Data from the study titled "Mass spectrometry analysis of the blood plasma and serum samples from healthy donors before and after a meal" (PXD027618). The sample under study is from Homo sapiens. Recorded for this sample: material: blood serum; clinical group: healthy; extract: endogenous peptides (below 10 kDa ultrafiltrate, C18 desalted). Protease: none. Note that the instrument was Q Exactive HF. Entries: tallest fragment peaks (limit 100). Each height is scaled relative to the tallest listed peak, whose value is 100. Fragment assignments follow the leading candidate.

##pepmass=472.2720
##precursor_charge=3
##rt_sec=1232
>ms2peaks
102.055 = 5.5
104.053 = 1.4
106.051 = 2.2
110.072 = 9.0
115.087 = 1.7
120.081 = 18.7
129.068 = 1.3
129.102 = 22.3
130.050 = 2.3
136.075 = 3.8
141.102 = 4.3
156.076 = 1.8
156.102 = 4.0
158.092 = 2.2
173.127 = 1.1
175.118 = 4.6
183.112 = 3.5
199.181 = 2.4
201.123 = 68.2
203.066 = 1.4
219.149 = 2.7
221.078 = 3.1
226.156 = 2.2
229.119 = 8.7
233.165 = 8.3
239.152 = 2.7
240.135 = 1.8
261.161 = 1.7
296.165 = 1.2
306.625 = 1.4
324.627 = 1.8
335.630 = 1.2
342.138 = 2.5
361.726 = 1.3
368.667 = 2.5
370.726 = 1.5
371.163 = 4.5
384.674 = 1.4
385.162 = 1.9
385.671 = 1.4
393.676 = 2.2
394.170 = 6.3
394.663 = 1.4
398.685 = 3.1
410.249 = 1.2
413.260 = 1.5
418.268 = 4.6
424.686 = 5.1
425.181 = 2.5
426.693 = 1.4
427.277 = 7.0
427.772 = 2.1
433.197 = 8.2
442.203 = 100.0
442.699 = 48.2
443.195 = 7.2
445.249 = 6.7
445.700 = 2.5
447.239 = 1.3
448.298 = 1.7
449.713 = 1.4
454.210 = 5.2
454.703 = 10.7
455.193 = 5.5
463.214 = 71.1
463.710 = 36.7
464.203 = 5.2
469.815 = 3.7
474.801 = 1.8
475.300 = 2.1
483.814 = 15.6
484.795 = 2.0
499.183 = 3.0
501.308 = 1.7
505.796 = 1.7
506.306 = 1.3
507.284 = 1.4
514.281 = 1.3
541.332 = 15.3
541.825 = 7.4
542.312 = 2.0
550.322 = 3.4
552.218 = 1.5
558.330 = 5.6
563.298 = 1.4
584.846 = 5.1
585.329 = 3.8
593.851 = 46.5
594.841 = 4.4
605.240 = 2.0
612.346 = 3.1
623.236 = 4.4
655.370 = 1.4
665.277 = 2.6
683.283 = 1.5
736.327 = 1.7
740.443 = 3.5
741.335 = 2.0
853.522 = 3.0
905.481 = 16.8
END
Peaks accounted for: 106.051 [y1] | 201.123 [a2] | 203.066 [y2-H2O] | 221.078 [y2] | 229.119 [b2] | 427.277 [int ARAK] | 447.239 [y4] | 484.795 [b9++] | 501.308 [y9++] | 541.332 [b10++] | 558.330 [y10++] | 584.846 [y11-H2O++] | 585.329 [y11-NH3++] | 593.851 [y11++] | 655.370 [b12++]
Suggested sequence: DIANARAKKLIDS (prob. 99%)
Modifications: none
Molecular formula: C60H107N19O20
Theoretical neutral mass: 1413.7940 Da
Mass error: +0.1 ppm
Backbone bonds with an ion: 7 of 12
Species: Homo sapiens